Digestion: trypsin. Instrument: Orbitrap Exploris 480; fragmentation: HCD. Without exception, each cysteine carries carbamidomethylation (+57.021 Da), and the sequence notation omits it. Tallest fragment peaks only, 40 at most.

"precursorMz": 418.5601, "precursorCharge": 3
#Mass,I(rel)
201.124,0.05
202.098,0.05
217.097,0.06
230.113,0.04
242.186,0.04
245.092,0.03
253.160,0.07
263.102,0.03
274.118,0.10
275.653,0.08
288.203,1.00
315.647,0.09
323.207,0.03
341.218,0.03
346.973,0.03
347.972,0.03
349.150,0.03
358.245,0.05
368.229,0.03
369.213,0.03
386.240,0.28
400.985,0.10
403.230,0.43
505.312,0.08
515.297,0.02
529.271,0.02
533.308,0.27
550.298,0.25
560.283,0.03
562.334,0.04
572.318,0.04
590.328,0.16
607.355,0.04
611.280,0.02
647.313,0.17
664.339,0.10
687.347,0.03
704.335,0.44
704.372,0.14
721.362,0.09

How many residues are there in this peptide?
Residues: 11.

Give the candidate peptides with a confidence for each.
* KLSGFGNFDLR (99%)

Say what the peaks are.
201.12 int(LS); 242.19 b2; 263.10 int(FD); 275.65 y4++; 288.20 y2; 349.15 int(SGFG); 358.25 a4; 368.23 b4-H2O; 369.21 b4-NH3; 386.24 b4; 403.23 y3; 505.31 a5; 515.30 b5-H2O; 533.31 b5; 550.30 y4; 562.33 a6; 572.32 b6-H2O; 590.33 b6; 647.31 y5-NH3; 664.34 y5; 687.35 b7-NH3; 704.34 y6-NH3; 704.37 b7; 721.36 y6

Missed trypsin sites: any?
Yes: after K1 (1 in all).